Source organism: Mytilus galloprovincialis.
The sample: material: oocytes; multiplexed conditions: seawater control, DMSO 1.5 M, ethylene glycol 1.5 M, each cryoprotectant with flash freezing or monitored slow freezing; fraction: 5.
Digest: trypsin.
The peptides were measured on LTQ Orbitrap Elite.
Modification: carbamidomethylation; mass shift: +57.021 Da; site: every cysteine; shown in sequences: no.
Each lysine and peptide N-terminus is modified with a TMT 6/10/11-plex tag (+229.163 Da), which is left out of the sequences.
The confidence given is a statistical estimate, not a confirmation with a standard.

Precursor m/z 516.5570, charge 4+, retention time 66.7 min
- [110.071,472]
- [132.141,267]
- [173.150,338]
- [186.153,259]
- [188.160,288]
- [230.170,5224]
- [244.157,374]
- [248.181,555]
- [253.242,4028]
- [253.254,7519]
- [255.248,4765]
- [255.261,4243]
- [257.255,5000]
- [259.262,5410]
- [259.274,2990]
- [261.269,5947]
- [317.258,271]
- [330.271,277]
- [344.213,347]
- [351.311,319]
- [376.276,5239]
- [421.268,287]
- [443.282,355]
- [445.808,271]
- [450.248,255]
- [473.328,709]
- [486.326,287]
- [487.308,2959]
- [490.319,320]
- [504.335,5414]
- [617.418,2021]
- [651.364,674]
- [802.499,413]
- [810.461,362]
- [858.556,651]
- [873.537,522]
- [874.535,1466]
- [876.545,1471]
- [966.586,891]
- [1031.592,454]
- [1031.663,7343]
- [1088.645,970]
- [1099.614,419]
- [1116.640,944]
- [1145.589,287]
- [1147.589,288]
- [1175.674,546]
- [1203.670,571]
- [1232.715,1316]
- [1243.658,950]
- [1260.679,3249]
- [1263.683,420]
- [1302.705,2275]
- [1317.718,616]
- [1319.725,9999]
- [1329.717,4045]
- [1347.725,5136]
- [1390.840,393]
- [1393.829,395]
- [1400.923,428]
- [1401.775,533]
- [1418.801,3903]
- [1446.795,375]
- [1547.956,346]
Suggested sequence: KRDEESGSVLQK
P(correct): 99%
PTMs: only the fixed ones
Backbone bonds with an ion: 7 of 11
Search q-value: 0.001
Taxon: Mytilus galloprovincialis
Observed mass: 2062.199 Da
Peak identities: a8 at 1319.73, y2 at 504.34, y1 at 376.28, cleaved tag at 230.17, b8 at 1347.73, b8-H2O at 1329.72, a9 at 1418.80, y2-NH3 at 487.31, y3 at 617.42, a5 at 1088.65, b7-NH3 at 1243.66, b5 at 1116.64, b3 at 858.56, b6 at 1203.67, a6 at 1175.67, b5-NH3 at 1099.61, b9 at 1446.80, y2-NH3^2 at 244.16, y2-H2O at 486.33, b3-NH3^2 at 421.27